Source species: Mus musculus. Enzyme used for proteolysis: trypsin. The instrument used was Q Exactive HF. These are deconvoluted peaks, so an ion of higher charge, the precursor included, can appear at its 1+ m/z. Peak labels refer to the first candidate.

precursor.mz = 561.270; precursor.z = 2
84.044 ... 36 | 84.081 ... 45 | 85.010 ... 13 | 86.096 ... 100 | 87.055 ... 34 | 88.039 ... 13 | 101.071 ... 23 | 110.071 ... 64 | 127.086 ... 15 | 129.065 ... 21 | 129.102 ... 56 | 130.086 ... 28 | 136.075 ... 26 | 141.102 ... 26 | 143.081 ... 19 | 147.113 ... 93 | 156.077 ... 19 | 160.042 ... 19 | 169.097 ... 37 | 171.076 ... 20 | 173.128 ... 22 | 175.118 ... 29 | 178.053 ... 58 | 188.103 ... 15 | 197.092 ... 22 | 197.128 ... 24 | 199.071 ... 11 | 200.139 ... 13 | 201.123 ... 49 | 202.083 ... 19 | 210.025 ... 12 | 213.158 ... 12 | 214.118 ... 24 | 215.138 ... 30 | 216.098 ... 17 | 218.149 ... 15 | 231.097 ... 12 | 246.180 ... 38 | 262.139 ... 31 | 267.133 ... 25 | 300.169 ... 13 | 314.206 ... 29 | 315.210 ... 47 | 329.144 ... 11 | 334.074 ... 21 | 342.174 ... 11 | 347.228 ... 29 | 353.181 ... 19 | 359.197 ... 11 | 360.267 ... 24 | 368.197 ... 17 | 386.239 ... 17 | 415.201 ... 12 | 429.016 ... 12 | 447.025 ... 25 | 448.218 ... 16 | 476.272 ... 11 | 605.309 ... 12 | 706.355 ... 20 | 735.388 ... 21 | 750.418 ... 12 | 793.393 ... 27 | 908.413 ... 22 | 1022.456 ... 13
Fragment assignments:
y1: 147.113
y3: 347.228
y4: 476.272
y5: 605.309
y6: 706.355
y7: 793.393
y8: 908.413
y9: 1022.456
b2: 214.118
b3: 329.144
y1-H2O: 129.102
y1-NH3: 130.086
b2-NH3: 197.092
immonium E-H2O: 84.044
immonium K-NH3: 84.081
immonium L/I: 86.096
immonium N: 87.055
immonium D: 88.039
Leading candidate: VNDSTEESLK (prob. 99%)
Mods: none
Molecular formula: C45H76N12O21
Cleavages seen: 8 of 9
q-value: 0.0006
Protein match: Fibrous sheath-interacting protein 2 (Fsip2, A2ARZ3)
Location: 3295-3304
Protein's organism: Mus musculus
Neutral mass: 1120.525 Da
Residues the ladder does not order: S8-L9